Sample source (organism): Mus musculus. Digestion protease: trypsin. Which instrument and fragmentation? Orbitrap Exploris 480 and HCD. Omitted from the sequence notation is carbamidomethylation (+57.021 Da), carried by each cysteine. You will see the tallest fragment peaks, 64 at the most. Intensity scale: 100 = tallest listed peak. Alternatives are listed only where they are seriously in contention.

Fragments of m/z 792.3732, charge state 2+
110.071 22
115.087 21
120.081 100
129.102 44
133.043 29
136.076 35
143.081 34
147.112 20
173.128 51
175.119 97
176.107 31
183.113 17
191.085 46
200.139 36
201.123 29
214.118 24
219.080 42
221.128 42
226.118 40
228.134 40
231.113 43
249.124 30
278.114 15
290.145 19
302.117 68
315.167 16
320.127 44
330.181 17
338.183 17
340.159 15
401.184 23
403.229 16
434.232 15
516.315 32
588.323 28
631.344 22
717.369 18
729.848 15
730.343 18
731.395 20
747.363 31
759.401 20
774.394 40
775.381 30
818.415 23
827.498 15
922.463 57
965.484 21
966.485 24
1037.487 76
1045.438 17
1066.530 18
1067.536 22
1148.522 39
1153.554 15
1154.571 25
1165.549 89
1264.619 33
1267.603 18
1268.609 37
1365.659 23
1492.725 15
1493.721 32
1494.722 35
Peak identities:
* 175.119 = y1
* 290.145 = y2
* 403.229 = y3
* 516.315 = y4
* 631.344 = y5
* 759.401 = y6
* 922.463 = y7
* 1037.487 = y8
* 1165.549 = y9
* 1264.619 = y10
* 1365.659 = y11
* 219.080 = b2
* 320.127 = b3
* 1148.522 = y9-NH3
* 302.117 = b3-H2O
* 401.184 = b4-H2O
* 191.085 = a2
* 136.076 = imm Y
Candidate peptides:
#1 SMTVQDYQDLIDR (99%)
PTMs: none; Theoretical neutral mass: 1582.7297 Da; Mass error: +1.3 ppm; Bonds covered: 11 of 12; Neutral mass: 1582.732 Da; Peptide ends: one end was not made by the enzyme